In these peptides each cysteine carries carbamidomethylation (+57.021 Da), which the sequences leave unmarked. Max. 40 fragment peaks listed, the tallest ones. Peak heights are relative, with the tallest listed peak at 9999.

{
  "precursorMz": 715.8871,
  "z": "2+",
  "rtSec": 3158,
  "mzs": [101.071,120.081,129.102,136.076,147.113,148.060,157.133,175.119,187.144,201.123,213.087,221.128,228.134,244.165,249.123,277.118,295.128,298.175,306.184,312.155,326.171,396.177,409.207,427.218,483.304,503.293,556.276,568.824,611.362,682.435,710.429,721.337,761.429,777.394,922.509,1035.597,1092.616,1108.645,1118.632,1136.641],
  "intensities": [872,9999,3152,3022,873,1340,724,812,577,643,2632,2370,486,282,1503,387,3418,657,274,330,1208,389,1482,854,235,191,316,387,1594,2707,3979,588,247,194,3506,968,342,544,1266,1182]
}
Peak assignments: 148.060: y1, 295.128: y2, 396.177: y3, 721.337: y6, 483.304: b4, 611.362: b5, 710.429: b6, 922.509: b8, 1035.597: b9, 1136.641: b10, 568.824: b10(2+), 277.118: y2-18, 1118.632: b10-18, 682.435: a6, 1108.645: a10, 213.087: internal PD, 221.128: internal TF-28, 228.134: internal VQ, 249.123: internal TF, 312.155: internal VPD, 326.171: internal PDI, 427.218: internal PDIT, 101.071: Q immonium, 120.081: F immonium
Match: IRNVQVPDITFE
How sure: near certain
Intensity explained: 76% | Backbone bonds with an ion: 7 of 11 | Precursor neutral mass: 1429.760 Da | Termini: one end was not made by the enzyme

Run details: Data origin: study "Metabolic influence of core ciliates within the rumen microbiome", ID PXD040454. Sampled organism(s): Capra hircus. The sample: material: rumen fluid. Cleavage enzyme: trypsin. The instrument used was Q Exactive HF.